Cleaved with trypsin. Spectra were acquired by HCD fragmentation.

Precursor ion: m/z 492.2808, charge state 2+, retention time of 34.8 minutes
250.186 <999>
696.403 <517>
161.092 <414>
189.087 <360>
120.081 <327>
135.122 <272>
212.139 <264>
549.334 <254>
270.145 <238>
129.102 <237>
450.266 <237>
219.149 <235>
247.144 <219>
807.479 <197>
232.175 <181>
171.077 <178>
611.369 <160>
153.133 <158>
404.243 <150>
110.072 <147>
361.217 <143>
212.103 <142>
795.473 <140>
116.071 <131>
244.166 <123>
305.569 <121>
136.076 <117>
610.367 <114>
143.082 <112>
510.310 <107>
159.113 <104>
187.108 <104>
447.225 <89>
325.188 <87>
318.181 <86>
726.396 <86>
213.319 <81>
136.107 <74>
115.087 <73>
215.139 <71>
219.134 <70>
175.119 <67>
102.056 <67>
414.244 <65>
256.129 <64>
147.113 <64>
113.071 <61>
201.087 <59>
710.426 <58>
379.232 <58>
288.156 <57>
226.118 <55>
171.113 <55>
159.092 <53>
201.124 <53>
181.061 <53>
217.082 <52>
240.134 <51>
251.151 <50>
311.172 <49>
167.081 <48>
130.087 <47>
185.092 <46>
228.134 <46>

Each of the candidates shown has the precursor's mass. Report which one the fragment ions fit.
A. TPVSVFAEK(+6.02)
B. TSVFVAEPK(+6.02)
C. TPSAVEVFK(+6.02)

B, namely TSVFVAEPK(+6.02).

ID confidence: 99%
Fragment annotation: 102.06 immonium E, 120.08 immonium F, 135.12 y1-H2O, 136.11 y1-NH3, 153.13 y1, 159.11 int SV-CO, 161.09 a2, 171.08 b2-H2O, 171.11 int VA, 187.11 int SV, 189.09 b2, 201.09 int AE, 219.15 int VF-CO, 232.18 y2-H2O, 247.14 int VF, 250.19 y2, 270.15 b3-H2O, 288.16 b3, 318.18 int FVA, 361.22 y3-H2O, 379.23 y3, 447.23 int FVAE, 450.27 y4, 549.33 y5, 696.40 y6, 795.47 y7